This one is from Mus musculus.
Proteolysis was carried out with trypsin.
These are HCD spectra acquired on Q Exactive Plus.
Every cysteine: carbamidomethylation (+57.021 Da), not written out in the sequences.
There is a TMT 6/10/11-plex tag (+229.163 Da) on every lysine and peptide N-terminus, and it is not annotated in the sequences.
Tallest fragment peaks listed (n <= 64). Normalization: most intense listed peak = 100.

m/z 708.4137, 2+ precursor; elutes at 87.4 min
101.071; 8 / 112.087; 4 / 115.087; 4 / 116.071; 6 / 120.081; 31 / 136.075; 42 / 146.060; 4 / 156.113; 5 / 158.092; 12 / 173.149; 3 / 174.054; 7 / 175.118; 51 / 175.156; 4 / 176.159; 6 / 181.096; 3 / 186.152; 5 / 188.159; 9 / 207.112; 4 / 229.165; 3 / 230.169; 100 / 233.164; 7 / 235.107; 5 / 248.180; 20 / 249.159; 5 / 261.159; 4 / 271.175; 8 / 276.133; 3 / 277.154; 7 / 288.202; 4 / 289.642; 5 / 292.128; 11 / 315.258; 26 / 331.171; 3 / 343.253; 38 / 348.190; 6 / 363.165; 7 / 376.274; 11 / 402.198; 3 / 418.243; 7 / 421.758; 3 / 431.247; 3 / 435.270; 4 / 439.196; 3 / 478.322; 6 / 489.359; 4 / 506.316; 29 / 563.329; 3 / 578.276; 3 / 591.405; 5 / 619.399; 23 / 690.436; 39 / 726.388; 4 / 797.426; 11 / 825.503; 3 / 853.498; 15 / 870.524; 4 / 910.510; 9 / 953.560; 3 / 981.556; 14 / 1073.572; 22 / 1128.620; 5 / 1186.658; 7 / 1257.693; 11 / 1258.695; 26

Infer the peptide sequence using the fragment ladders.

The neutral mass is 1414.813 Da for the 2+ precursor at m/z 708.4137.

From the C-terminus, the y series, with water plus one proton (19.018) as its origin:
y1 175.118: +156.100 = R
y2 288.202: +113.084 = L/I
y3 435.270: +147.068 = F
y4 563.329: +128.059 = Q
y5 726.388: +163.059 = Y
y6 797.426: +71.038 = A
y7 910.510: +113.084 = L/I
y8 1073.572: +163.062 = Y
From: last y ion; to: whole peptide (MH+); difference: 342.25 = L/I with the terminal +229.16

b series (read from the N-terminus; start 1.007, a proton):
b1 343.253: +342.246 = L/I with the terminal +229.16
b2 506.316: +163.063 = Y
b3 619.399: +113.083 = L/I
b4 690.436: +71.037 = A
b5 853.498: +163.062 = Y
b6 981.556: +128.058 = Q
b7 1128.620: +147.064 = F
End of the b ladder to MH+ - H2O: 269.19 = a gap, perhaps L/I + R

Peptide matched to the spectrum: LYIAYQFLR, computed mass 1414.818 Da. The ladders do not distinguish L from I.

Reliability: 99%
Peak assignments:
- 101.071: immonium Q
- 112.087: immonium R-17
- 120.081: immonium F
- 136.075: immonium Y
- 158.092: y1-17
- 175.118: y1
- 207.112: int AY-28
- 230.169: cleaved tag
- 233.164: int FL-28
- 235.107: int AY
- 249.159: int YI-28
- 261.159: int FL
- 271.175: y2-17
- 276.133: int QF
- 277.154: int YI
- 288.202: y2
- 292.128: int YQ
- 315.258: a1
- 343.253: b1
- 348.190: int YIA
- 363.165: int AYQ
- 418.243: y3-17
- 435.270: y3
- 439.196: int YQF
- 478.322: a2
- 506.316: b2
- 563.329: y4
- 591.405: a3
- 619.399: b3
- 690.436: b4
- 726.388: y5
- 797.426: y6
- 825.503: a5
- 853.498: b5
- 910.510: y7
- 953.560: a6
- 981.556: b6
- 1073.572: y8
- 1128.620: b7